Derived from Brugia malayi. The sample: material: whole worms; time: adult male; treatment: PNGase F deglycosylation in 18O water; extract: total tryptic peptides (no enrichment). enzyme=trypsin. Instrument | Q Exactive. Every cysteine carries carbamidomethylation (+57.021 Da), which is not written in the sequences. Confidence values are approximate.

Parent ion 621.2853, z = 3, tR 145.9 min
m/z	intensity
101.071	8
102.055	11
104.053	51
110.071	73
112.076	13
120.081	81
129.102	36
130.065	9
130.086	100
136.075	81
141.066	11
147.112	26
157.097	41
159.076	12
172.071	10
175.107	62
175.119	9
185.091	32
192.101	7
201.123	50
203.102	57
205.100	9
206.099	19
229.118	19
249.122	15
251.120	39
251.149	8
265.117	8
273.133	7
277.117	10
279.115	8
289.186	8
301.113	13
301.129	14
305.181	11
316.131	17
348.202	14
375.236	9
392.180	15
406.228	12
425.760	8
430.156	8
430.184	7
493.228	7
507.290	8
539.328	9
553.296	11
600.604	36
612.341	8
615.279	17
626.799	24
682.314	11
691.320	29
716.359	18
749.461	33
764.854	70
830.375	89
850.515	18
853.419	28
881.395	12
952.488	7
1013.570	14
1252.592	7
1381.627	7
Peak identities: 147.112 y1+, 305.181 y3+, 406.228 y4+, 553.296 y5+, 716.359 y6+, 853.419 y7+, 952.488 y8+, 1252.592 y11+, 626.799 y11++, 1381.627 y12+, 691.320 y12++, 764.854 y13++, 830.375 y14++, 203.102 b2+, 129.102 y1-H2O+, 130.086 y1-NH3+, 682.314 y12-H2O++, 185.091 b2-H2O+, 316.131 b3-H2O+, 175.107 a2+, 615.279 precursor-H2O+++, 141.066 int TG-H2O, 159.076 int TG, 172.071 int GN, 201.123 int EV-CO, 229.118 int EV, 249.122 int FT, 251.120 int MF-CO, 273.133 int HY-CO, 277.117 int FE, 279.115 int MF, 301.113 int EGN, 301.129 int HY, 430.156 int EGNE, 102.055 immonium E, 104.053 immonium M, 110.071 immonium H, 120.081 immonium F, 136.075 immonium Y
Shortlist:
1) TTMFEGNEVHYFTGTK - 0.99
Modifications: none | Molecular formula: C83H120N20O27S | Calculated mass: 1860.8352 Da | Precursor mass error: -0.6 ppm | Bond coverage: 11 of 15 | Order not shown by the fragments: G6-E8, G14-T15